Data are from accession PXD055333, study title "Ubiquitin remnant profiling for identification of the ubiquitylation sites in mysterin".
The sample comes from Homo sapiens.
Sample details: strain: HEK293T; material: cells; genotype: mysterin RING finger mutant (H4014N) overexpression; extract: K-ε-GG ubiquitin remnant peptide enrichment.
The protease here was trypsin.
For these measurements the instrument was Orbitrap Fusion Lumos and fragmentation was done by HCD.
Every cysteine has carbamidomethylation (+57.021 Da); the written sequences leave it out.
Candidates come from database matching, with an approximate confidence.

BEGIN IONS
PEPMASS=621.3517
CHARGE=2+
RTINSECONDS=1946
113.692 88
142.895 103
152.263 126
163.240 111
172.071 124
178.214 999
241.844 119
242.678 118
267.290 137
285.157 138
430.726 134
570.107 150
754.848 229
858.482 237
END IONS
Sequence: GNLVVQNK[GG]QK
Est. probability: 85%
Lower-ranked matches: GNLVVQNKQK[GG] - 5%
The fragments leave the site open.
Theoretical neutral mass: 1240.6888 Da | Precursor mass error: +0.1 ppm | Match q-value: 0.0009 | Taxon: Homo sapiens | Measured neutral mass: 1240.689 Da
Assignments for the leading candidate: 172.07 [b2] | 285.16 [b3] | 858.48 [y6]